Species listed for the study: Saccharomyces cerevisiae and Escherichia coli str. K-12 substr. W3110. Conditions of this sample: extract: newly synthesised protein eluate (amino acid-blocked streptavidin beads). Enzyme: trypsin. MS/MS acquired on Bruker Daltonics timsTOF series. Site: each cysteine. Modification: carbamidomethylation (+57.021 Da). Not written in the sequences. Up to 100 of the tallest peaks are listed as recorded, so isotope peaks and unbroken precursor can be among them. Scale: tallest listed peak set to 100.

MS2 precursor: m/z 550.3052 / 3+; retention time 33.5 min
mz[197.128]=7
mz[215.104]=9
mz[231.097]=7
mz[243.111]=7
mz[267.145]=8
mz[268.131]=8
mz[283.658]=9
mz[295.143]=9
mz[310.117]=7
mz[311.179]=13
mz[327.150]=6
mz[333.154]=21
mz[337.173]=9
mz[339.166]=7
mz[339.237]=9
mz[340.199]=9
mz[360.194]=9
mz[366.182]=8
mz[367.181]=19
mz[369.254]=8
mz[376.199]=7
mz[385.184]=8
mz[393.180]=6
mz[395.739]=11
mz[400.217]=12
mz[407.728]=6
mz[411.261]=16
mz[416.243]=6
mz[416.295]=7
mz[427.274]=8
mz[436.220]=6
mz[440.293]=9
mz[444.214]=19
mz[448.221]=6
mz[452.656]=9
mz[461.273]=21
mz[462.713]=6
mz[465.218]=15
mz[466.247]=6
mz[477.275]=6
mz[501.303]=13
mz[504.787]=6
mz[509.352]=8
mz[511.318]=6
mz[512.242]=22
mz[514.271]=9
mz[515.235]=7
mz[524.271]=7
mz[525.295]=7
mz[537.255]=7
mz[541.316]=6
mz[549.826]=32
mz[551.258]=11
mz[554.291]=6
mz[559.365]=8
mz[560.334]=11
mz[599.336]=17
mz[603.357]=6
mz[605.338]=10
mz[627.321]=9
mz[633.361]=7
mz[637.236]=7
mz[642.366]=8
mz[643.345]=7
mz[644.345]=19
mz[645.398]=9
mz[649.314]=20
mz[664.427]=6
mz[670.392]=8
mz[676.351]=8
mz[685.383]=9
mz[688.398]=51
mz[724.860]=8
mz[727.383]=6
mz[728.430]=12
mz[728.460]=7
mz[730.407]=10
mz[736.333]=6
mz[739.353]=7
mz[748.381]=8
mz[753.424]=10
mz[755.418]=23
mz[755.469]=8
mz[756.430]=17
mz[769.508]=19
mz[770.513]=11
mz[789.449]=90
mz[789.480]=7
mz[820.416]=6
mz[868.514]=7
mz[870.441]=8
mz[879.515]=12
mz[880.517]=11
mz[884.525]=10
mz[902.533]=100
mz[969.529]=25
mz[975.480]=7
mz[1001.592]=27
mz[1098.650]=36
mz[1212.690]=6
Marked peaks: 461.273 (y4), 560.334 (y5 +V), 688.398 (y7 +GA), 789.449 (y8 +T), 902.533 (y9 +L), 1001.592 (y10 +V), 501.303 (y10++), 1098.650 (y11 +P), 1212.690 (y12 +N), 642.366 (y13++ +A), 366.182 (b3 +AFF), 670.392 (y7-H2O), 884.525 (y9-H2O), 541.316 (y11-NH3++), 633.361 (y13-H2O++), 333.154 (int. FAN), 411.261 (int. PVLT)
Possible identities:
1. AFFANPVLTGAVDKAK (0.99)
Mass error: -2.8 ppm | Backbone bonds with an ion: 9 of 15 | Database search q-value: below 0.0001 | From protein: 2,3-bisphosphoglycerate-independent phosphoglycerate mutase (gpmI, Q8XDE9) | Residues: 92-107 | Taxon: Escherichia coli | Precursor neutral mass: 1647.894 Da